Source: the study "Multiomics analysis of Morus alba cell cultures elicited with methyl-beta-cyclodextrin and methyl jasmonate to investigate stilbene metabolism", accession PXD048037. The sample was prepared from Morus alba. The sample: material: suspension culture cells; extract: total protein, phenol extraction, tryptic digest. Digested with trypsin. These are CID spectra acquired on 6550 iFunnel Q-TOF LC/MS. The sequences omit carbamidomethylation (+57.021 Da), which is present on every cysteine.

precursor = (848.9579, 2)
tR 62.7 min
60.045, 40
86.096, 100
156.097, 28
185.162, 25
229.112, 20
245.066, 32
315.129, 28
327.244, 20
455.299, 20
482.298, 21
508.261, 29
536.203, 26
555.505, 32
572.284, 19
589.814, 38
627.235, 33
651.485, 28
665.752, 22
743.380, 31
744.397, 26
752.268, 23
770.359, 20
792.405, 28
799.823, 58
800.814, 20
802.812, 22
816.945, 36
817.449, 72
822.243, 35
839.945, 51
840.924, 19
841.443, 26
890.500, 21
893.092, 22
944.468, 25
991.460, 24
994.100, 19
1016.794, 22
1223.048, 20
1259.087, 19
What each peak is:
y4 508.26
y8 944.47
y10++ 572.28
y14++ 792.41
b8 890.50
a2 185.16
precursor-H2O++ 839.95
imm S 60.05
imm L/I 86.10
Suggested sequence: LVLEVAQHLGESM[+15.9949]VR, probability 0.90
Modifications: oxidation on M13 | Chemical formula: C73H125N21O23S | Theoretical neutral mass: 1695.8978 Da | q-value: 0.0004 | Protein match: ATP synthase subunit beta (L484_025862, W9R2H6) | Location: 119-133